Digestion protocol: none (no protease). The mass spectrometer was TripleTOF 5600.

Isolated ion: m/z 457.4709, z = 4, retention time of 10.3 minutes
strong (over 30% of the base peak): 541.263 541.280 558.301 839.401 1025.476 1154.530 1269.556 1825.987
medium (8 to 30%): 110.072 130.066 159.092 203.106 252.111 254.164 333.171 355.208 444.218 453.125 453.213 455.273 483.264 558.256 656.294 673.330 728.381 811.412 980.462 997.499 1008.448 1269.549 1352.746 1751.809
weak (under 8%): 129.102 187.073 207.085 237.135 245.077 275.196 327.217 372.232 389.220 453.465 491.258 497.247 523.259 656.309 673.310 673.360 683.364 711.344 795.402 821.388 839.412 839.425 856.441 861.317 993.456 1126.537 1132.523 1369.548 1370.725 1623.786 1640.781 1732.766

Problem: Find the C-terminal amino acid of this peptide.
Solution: The residue is glycine (G).

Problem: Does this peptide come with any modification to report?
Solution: None.

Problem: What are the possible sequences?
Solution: HNTRTTQWEDPRTQG
Est. probability: 99%
Other contenders: nothing close

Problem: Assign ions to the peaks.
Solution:
558.301,y5
673.330,y6
252.111,b2
711.344,b6
839.412,b7
1025.476,b8
1154.530,b9
1269.556,b10
1623.786,b13
1751.809,b14
187.073,y2-NH3
444.218,y4-NH3
541.280,y5-NH3
656.294,y6-NH3
821.388,b7-H2O
1008.448,b8-NH3
811.412,a7
997.499,a8
1126.537,a9
453.213,precursor-NH3^4
245.077,ED internal
355.208,PRT internal
483.264,PRTQ internal
110.072,imm H
159.092,imm W
453.465,precursor-NH3^4 iso1

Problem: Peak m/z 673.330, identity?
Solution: The peak at m/z 673.330 is the ion y6, which here means the last 6 residues (DPRTQG), charge 1+.

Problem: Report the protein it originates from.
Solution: NEDD4-like E3 ubiquitin-protein ligase WWP2 (WWP2, O00308), residues 425 to 439.